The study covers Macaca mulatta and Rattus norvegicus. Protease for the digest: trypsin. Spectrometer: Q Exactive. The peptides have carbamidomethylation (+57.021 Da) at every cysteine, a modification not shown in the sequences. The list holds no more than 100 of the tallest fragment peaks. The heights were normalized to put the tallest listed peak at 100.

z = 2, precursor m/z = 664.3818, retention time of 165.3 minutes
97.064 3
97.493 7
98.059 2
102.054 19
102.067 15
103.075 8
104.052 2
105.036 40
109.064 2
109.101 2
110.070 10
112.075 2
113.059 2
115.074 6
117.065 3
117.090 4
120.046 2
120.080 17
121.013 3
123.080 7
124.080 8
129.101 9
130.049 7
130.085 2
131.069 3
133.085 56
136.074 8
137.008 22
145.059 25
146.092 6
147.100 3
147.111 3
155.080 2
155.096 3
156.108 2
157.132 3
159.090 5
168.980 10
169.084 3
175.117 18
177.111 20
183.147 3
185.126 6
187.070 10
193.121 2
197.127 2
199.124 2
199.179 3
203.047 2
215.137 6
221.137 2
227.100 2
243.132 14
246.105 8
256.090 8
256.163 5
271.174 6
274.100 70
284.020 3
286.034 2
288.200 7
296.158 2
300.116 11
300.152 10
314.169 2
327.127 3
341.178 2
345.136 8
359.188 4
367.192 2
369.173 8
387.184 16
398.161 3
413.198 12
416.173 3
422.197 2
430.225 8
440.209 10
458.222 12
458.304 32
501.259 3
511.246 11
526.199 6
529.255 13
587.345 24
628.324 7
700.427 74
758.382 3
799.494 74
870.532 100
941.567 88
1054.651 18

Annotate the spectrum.
| m/z | ion |
|---|---|
| 175.12 | y(1) |
| 288.20 | y(2) |
| 458.30 | y(4) |
| 587.35 | y(5) |
| 700.43 | y(6) |
| 799.49 | y(7) |
| 870.53 | y(8) |
| 941.57 | y(9) |
| 1054.65 | y(10) |
| 145.06 | b(2) |
| 274.10 | b(3) |
| 387.18 | b(4) |
| 458.22 | b(5) |
| 529.26 | b(6) |
| 628.32 | b(7) |
| 271.17 | y(2)-NH3 |
| 256.09 | b(3)-H2O |
| 369.17 | b(4)-H2O |
| 440.21 | b(5)-H2O |
| 511.25 | b(6)-H2O |
| 117.07 | a(2) |
| 246.11 | a(3) |
| 359.19 | a(4) |
| 430.23 | a(5) |
| 501.26 | a(6) |
| 157.13 | internal LA-CO |
| 185.13 | internal LA |
| 187.07 | internal GE |
| 215.14 | internal EL-CO |
| 243.13 | internal EL |
| 256.16 | internal LAA |
| 296.16 | internal ELA-H2O |
| 300.15 | internal GEL |
| 314.17 | internal ELA |
| 102.05 | imm. E |

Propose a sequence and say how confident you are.
SGELAAVIEGLLR
Chance of being right: 99%

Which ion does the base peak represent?
m/z 870.532 represents y(8), namely the last 8 residues (AVIEGLLR), charge 1+.

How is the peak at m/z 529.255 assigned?
Identity of m/z 529.255: b(6) - the first 6 residues (SGELAA), charge 1+.